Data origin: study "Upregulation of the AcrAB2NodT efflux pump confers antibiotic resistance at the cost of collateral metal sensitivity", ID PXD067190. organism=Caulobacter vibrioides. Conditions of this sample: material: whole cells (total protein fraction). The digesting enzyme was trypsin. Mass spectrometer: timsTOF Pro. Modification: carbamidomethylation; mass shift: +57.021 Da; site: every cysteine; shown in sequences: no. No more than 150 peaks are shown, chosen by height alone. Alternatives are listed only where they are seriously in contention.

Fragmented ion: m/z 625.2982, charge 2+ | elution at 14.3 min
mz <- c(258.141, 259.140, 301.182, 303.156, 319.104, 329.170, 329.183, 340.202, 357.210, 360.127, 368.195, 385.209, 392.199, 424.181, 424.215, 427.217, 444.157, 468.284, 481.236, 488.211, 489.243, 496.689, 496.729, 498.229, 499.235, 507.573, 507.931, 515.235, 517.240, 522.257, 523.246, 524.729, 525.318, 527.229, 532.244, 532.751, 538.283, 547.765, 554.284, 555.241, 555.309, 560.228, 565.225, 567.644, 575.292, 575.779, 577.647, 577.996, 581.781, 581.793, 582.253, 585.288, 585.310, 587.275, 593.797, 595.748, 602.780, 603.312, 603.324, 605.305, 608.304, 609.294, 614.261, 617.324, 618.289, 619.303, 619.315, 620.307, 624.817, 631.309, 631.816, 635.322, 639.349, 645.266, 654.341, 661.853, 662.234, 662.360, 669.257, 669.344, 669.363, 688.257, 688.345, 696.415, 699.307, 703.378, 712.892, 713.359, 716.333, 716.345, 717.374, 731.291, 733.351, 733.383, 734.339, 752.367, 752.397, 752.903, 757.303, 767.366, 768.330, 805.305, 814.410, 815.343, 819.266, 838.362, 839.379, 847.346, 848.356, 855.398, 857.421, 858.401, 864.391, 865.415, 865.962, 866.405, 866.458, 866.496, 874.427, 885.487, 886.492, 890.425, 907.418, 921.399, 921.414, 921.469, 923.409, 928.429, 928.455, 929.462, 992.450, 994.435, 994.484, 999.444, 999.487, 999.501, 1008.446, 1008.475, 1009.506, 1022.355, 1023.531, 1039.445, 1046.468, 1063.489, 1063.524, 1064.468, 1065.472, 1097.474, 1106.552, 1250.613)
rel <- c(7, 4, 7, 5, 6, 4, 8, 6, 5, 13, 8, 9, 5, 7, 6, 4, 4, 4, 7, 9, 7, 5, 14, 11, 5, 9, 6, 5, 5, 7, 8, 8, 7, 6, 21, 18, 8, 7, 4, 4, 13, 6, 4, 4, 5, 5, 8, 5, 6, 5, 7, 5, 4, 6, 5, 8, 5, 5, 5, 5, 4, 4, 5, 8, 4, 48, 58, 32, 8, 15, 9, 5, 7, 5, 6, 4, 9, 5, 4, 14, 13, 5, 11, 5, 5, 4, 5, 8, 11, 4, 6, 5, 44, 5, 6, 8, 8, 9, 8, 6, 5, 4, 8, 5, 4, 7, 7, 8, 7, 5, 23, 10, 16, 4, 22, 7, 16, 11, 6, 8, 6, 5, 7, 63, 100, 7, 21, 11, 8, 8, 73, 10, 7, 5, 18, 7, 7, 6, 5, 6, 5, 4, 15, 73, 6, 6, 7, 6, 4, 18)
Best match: SVAAGMNPM(+15.99)DLK
Chance of being right: 99%
Modifications: oxidation on M9
Chemical formula: C51H88N14O18S2
Error: -1.9 ppm
Matched intensity: 37%
Cleavages seen: 8 of 11
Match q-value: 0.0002
Source protein: Chaperonin GroEL (groEL, P0CAT9)
Neutral mass: 1248.582 Da
Residues the ladder does not order: M9-K12
Peak identities:
522.26	y4
619.32	y5 +P
733.35	y6 +N
864.39	y7 +M
921.41	y8 +G
992.45	y9 +A
496.73	y9++
1063.49	y10 +A
532.24	y10++
581.78	y11++ +V
258.14	b3 +SVA
329.18	b4 +A
517.24	b6 +GM
357.21	y3-H2O
555.31	y5-CH4SO
716.33	y6-NH3
857.42	y8-CH4SO
928.46	y9-CH4SO
488.21	y9-NH3++
999.49	y10-CH4SO
1046.47	y10-NH3
523.25	y10-H2O++
368.20	b5-H2O
614.26	b7-NH3
489.24	a6
929.46	y9-CH4SO isotope